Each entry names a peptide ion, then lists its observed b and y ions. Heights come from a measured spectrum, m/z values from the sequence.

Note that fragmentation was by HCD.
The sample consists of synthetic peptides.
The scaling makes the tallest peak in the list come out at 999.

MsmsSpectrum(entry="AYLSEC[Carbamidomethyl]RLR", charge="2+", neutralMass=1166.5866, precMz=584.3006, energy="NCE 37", mz_array=np.array([175.119,235.108,288.203,302.671,348.192,367.192,410.708,435.224,444.304,467.250,548.782,604.335,733.377,820.409,880.398,933.493,993.482]), intensity_array=np.array([770,999,135,404,112,58,133,24,18,234,265,97,253,225,235,97,53]), annotation=["y1","b2","y2","y4^2+","b3","y5^2+","y6^2+","b4","y3","y7^2+","y8^2+","y4","y5","y6","b7","y7","b8"])

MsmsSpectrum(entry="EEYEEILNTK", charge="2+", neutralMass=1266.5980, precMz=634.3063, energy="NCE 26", mz_array=np.array([147.113,248.160,259.092,294.689,362.203,422.156,423.732,475.287,505.264,551.198,569.785,588.372,680.241,717.414,793.325,846.457,906.409,1009.520,1020.452,1121.500,1138.563]), intensity_array=np.array([76,247,719,6,596,333,26,928,378,43,9,654,57,999,50,690,18,781,6,4,24]), annotation=["y1","y2","b2","y5^2+","y3","b3","y7^2+","y4","y8^2+","b4","y9^2+","y5","b5","y6","b6","y7","b7","y8","b8","b9","y9"])

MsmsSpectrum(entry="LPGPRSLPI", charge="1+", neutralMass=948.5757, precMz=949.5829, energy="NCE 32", mz_array=np.array([211.144,229.155,521.319,608.352,682.425,721.436,739.446,818.488,836.499]), intensity_array=np.array([35,52,168,149,117,164,295,89,999]), annotation=["b2","y2","b5","b6","y6","b7","y7","b8","y8"])

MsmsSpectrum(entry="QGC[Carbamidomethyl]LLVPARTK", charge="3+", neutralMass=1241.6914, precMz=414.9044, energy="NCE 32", mz_array=np.array([147.113,186.087,248.160,286.679,336.214,346.118,404.262,459.202,475.299,498.276,572.352,671.420,784.504,897.588]), intensity_array=np.array([9,26,7,364,19,104,21,132,110,3,999,87,21,4]), annotation=["y1","b2","y2","y5^2+","y6^2+","b3","y3","b4","y4","b9^2+","y5","y6","y7","y8"])

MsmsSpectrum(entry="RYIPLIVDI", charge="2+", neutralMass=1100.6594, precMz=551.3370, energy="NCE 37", mz_array=np.array([132.102,247.129,265.658,320.172,346.197,433.256,530.309,643.393,756.477,855.545,970.572]), intensity_array=np.array([210,332,53,54,18,304,20,999,659,96,190]), annotation=["y1","y2","b4^2+","b2","y3","b3","b4","b5","b6","b7","b8"])

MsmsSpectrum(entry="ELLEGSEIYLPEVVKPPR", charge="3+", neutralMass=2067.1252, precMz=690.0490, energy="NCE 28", mz_array=np.array([175.119,243.134,249.163,356.218,369.224,461.279,485.261,497.319,517.821,599.353,629.314,655.895,720.417,763.932,792.443,856.965,871.441,913.507,921.552,1034.636,1197.699]), intensity_array=np.array([61,739,54,141,199,353,80,57,157,322,51,243,251,244,999,661,65,524,508,73,81]), annotation=["y1","b2","y4^2+","b3","y3","y8^2+","b4","y4","y9^2+","y10^2+","b6","y11^2+","y12^2+","y13^2+","y14^2+","y15^2+","b8","y16^2+","y8","y9","y10"])